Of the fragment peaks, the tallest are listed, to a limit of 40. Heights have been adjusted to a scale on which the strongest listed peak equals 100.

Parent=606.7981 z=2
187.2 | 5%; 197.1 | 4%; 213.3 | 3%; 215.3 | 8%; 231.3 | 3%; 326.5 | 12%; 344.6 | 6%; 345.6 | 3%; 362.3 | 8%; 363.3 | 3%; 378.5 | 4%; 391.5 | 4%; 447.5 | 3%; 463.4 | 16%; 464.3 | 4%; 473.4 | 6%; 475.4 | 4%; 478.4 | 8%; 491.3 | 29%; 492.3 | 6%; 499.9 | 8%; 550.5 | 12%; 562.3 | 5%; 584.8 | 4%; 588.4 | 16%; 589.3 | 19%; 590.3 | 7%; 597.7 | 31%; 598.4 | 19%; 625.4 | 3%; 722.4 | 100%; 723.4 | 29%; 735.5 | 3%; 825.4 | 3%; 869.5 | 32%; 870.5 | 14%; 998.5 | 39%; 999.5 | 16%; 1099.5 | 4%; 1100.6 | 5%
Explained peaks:
y4+	478.4
y5+	625.4
y6+	722.4
y7+	869.5
y8+	998.5
y8++	499.9
y9+	1099.5
y9++	550.5
b2+	215.3
b4+	491.3
b5+	588.4
b6+	735.5
b2-H2O+	197.1
b4-H2O+	473.4
a2+	187.2
a4+	463.4
prec-H2O++	597.7
b4+ iso1	492.3
y6+ iso1	723.4
y7+ iso1	870.5
y8+ iso1	999.5
Possible sequences:
#1 ITEFPFSSER (confidence 0.99)
PTMs: none | Chemical formula: C55H81N13O18 | Precursor mass error: -0.5 ppm | Bond coverage: 6 of 9 | Taxon: Synechocystis sp. | Order not shown by the fragments: S7-R10

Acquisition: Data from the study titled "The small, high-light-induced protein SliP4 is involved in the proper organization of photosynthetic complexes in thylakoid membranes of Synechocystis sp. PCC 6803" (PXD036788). Taxonomy: Synechocystis sp. PCC 6803. Digestion: trypsin. The peptides were measured on LTQ Orbitrap Velos. Expect fragment mass errors of up to 0.5 m/z.